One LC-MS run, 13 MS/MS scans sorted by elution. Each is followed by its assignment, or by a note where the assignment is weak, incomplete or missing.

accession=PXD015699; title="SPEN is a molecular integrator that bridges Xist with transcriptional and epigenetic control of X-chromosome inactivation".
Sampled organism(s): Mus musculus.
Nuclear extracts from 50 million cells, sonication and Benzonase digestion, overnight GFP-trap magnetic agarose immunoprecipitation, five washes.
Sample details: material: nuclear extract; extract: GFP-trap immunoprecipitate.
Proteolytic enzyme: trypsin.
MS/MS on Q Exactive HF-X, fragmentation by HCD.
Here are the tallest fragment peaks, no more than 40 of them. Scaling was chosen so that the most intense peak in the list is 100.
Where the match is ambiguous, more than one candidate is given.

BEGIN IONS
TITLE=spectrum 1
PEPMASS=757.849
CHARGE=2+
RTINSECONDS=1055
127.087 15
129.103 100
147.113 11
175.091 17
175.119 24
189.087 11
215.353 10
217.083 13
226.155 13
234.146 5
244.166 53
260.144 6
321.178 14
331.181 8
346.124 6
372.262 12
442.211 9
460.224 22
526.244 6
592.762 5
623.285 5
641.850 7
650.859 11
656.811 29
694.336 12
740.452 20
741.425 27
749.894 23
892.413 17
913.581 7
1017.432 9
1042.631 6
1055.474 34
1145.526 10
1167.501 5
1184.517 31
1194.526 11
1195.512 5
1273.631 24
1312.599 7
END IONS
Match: AMKEYEGGRGDSSK 99%
Elemental formula: C61H99N19O24S | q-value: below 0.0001 | Protein match: FACT complex subunit SSRP1 (Ssrp1, Q08943)
Peaks accounted for:
ion	m/z
y1-H2O	129.10
y10	1055.47
y11	1184.52
y12++	656.81
b4	460.22
a2	175.09
y9	892.41
y3	321.18
y1	147.11
b11	1194.53
b4-H2O	442.21
b3	331.18
y12	1312.60
y11-NH3	1167.50
b5	623.29
y2	234.15
y11++	592.76

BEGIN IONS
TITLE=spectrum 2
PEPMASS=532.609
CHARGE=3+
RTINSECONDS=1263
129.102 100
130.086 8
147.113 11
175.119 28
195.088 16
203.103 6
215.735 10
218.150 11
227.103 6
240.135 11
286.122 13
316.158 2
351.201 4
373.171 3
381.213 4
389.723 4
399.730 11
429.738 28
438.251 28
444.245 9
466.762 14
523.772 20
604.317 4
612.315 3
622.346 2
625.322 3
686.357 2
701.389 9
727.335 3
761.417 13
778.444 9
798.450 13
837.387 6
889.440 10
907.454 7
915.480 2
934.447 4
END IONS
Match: GHSTSEKAPLVNNNK 90%
Elemental formula: C66H110N22O24 | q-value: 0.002 | Protein match: Origin recognition complex subunit 2 (Orc2, Q60862)
Peaks accounted for:
ion	m/z
y1-H2O	129.10
b2	195.09
y7	798.45
y7++	399.73
y1	147.11
y6	701.39
y1-NH3	130.09
y6++	351.20
b7	727.34

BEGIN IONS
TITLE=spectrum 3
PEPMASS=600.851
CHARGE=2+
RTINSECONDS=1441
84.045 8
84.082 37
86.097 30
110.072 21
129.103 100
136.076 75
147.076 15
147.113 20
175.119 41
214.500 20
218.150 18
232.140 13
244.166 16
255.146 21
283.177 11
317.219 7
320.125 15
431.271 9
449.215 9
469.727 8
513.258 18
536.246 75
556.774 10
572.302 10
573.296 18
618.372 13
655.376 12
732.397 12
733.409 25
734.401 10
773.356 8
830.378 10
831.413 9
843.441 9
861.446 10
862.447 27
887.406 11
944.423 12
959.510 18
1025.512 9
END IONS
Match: KIKDDNGLVAK 90%
Elemental formula: C52H93N15O17 | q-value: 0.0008 | Protein match: Twinkle mtDNA helicase (Twnk, Q8CIW5)
Peaks accounted for:
ion	m/z
y1-H2O	129.10
imm(K-NH3)	84.08
imm(L/I)	86.10
y1	147.11
y2	218.15
y9	959.51
y5++	244.17
y8	831.41
y3	317.22

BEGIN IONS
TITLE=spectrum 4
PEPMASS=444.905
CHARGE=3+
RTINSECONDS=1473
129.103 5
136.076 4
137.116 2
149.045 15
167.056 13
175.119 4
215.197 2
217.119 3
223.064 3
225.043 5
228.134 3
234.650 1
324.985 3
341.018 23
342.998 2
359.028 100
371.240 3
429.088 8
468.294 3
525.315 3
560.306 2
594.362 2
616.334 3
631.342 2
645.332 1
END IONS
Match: TSGRDKYGPPVR 90%
Elemental formula: C57H93N19O18 | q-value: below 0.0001 | Protein match: Serine/arginine-rich splicing factor 6 (Srsf6, Q3TWW8)
Peaks accounted for:
ion	m/z
y1	175.12
imm(Y)	136.08
y5	525.32
y3	371.24
y11++	616.33
y4	468.29
b6	645.33
y4++	234.65

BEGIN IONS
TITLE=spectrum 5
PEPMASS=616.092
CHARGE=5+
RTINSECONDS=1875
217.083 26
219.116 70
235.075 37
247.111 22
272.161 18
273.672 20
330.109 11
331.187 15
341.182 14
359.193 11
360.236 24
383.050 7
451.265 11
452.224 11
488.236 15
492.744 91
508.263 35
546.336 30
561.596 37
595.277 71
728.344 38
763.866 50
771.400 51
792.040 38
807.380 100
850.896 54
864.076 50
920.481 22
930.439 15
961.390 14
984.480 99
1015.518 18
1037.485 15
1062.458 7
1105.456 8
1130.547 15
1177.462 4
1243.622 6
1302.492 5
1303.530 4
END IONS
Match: TGLSESGAGDKSQDDSGLQLDHGQESTTKK 90%
Elemental formula: C123H202N38O54 | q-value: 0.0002 | Protein match: PWWP domain-containing DNA repair factor 3A (Pwwp3a, Q6DID5)
Peaks accounted for:
ion	m/z
y14++	771.40
y22+++	792.04
y9++	508.26
y9	1015.52
b3	272.16
y10	1130.55
y19++	1037.49
b5	488.24
b4-H2O	341.18
b4	359.19
y11	1243.62

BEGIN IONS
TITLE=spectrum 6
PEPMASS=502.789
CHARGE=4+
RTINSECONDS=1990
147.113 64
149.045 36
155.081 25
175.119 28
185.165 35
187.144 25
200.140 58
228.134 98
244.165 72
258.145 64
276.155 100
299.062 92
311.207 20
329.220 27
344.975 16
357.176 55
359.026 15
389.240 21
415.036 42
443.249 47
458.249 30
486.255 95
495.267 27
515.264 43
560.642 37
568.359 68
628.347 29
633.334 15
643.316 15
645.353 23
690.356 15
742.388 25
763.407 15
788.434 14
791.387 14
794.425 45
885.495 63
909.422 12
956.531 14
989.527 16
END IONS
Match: SKLPEKQQLAPGYPKAPR 90%
Elemental formula: C91H150N26O25 | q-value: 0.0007 | Protein match: Treacle protein (Tcof1, O08784)
Peaks accounted for:
ion	m/z
y5	568.36
y8	885.50
y8++	443.25
b7-NH3	794.43
y15+++	560.64
y1	175.12
b3	329.22
b3-H2O	311.21
y9	956.53
y7	788.43
Probable co-eluting peptide: TGKPMINLYTDKDTGKPK, 4+, precursor 502.52. Ions: y1 147.11, y2 244.17, b5 515.26, b6 628.35, y6 645.35, b7 742.39, y9 989.53

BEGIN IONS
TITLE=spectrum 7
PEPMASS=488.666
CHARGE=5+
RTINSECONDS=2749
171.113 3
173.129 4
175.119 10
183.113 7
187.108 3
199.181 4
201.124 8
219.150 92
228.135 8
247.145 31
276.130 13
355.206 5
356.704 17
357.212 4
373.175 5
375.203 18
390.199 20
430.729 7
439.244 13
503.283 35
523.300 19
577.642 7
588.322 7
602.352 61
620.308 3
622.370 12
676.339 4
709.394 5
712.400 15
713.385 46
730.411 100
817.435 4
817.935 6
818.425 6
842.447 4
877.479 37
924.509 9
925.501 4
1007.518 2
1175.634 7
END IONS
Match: no peptide assigned
Seems to contain ions of: VFQVLNEK, 2+, precursor 488.78. Ions: b2 247.15, b3 375.20, y3 390.20, y4 503.28, y5 602.35, y6 730.41, y7 877.48

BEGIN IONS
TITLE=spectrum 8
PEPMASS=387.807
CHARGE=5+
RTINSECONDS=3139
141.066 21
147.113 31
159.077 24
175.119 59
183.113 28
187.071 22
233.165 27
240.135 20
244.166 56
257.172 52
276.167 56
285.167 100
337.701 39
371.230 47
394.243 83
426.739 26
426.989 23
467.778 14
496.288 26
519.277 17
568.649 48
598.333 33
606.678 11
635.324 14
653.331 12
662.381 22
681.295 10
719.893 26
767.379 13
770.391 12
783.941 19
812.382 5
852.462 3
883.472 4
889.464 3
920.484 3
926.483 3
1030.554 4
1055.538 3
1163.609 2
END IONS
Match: RGAPPSSNIEDFHGLLPK 90%
Elemental formula: C86H135N25O26 | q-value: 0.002
Peaks accounted for:
ion	m/z
b3	285.17
y2	244.17
a3	257.17
y1	147.11
y9-H2O++	519.28
b7-H2O	635.32
b8	767.38
b7	653.33

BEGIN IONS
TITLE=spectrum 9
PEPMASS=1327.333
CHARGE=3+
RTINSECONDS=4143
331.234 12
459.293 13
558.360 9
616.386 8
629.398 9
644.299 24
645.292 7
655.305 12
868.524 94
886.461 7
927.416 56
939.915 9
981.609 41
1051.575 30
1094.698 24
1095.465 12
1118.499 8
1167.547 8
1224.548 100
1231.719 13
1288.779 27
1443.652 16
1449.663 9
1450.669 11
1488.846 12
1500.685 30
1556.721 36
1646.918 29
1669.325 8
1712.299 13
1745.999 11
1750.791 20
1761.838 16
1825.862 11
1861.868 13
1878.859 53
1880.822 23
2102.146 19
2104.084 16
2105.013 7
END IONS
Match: RQETEGPEPAEPQATEQPQMVSAEAGHLLPAAAVQAIK 90%
Elemental formula: C170H275N49O59S | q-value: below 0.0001 | Protein match: Nuclear receptor subfamily 0 group B member 1 (Nr0b1, Q61066)
Peaks accounted for:
ion	m/z
b11	1224.55
y9	868.52
b8	927.42
b17	1878.86
y10	981.61
b29++	1556.72
y21++	1051.58
y17	1646.92
y13	1288.78
y11	1094.70
b5	644.30
b16	1750.79
y21	2102.15
b27++	1443.65
y4	459.29
y15	1488.85
y3	331.23
int PQATEQ	655.31
b13 isotope	1450.67
y18	1746.00
b13	1449.66
y6	629.40
y5	558.36
y12++	616.39
b21++	1167.55

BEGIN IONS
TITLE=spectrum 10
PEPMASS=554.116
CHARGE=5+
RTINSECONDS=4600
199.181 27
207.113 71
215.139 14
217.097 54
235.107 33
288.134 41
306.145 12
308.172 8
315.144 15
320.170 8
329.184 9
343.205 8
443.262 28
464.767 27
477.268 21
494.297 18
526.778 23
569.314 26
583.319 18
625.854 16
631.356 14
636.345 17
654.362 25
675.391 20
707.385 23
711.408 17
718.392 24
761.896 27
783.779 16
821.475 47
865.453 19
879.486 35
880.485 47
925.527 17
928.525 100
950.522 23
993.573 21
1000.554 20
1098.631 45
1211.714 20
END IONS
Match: FSALASQLVHAPPVHLGIPSLHSFIK 90%
Elemental formula: C131H204N34O32 | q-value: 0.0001 | Protein match: Kinesin-like protein KIF20A (Kif20a, P97329)
Peaks accounted for:
ion	m/z
y8	928.53
a2	207.11
b2-H2O	217.10
y15++	821.48
y10	1098.63
b3-H2O	288.13
b2	235.11
y8++	464.77
y4-NH3	477.27
y11	1211.71
y4	494.30
y17++	925.53
y5	631.36
b3	306.15
int SQL	329.18
int VHA	308.17

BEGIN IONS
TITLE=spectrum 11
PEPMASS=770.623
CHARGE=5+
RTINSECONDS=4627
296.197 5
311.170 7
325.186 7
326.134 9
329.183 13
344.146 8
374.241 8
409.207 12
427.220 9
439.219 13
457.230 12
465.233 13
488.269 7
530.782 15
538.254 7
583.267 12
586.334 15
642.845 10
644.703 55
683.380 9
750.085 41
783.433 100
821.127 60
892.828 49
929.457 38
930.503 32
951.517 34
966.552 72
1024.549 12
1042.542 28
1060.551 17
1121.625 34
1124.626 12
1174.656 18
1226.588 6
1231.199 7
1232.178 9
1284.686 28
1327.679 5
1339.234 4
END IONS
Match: QTITESSSLLLSQLTSLDPQGPPRRPPPHILDQVK 60% / something unlisted 40%
Peaks accounted for:
ion	m/z
y21+++	783.43
y17++	966.55
y22+++	821.13
y17+++	644.70
y24+++	892.83
b9-H2O	929.46
b10-H2O	1042.54
y21++	1174.66
b10	1060.55
int LSQ	329.18
b4-NH3	427.22
y3	374.24
y22++	1231.20
int LSQ-H2O	311.17
b3-H2O	325.19

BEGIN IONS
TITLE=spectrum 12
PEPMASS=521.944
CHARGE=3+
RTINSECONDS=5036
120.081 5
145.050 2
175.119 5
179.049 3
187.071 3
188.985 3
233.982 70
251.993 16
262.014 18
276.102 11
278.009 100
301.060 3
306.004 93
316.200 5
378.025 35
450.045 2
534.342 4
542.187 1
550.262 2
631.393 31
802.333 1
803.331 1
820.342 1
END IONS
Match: LFNDDNTIPFIVR 90%
Elemental formula: C72H110N18O21 | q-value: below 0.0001 | Protein match: S1 RNA-binding domain-containing protein 1 (Srbd1, Q497V5)
Peaks accounted for:
ion	m/z
y5	631.39
imm(F)	120.08
y5++	316.20
y1	175.12
y4	534.34
b7-H2O isotope	803.33
b7-H2O	802.33
b7	820.34

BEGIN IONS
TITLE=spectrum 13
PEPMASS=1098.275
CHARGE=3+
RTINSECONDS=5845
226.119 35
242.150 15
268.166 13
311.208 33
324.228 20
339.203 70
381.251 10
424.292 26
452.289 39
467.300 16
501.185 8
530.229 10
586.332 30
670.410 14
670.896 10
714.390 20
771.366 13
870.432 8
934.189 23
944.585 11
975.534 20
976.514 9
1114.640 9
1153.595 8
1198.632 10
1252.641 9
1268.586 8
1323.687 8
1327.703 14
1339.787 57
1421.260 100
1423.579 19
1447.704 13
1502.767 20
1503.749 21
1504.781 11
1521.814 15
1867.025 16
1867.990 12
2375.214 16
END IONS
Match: GAPIIPVAAKPGGPEAPETEAPQGISELIELLK 60% / something unlisted 40%
Peaks accounted for:
ion	m/z
y28++	1421.26
b4	339.20
y12	1339.79
b5	452.29
b3	226.12
a4	311.21
a5	424.29
int PII	324.23
y23	2375.21
y17	1867.03
int PVAAK	467.30
int VAA	242.15
int PVA	268.17
y8	944.59
int IPVA	381.25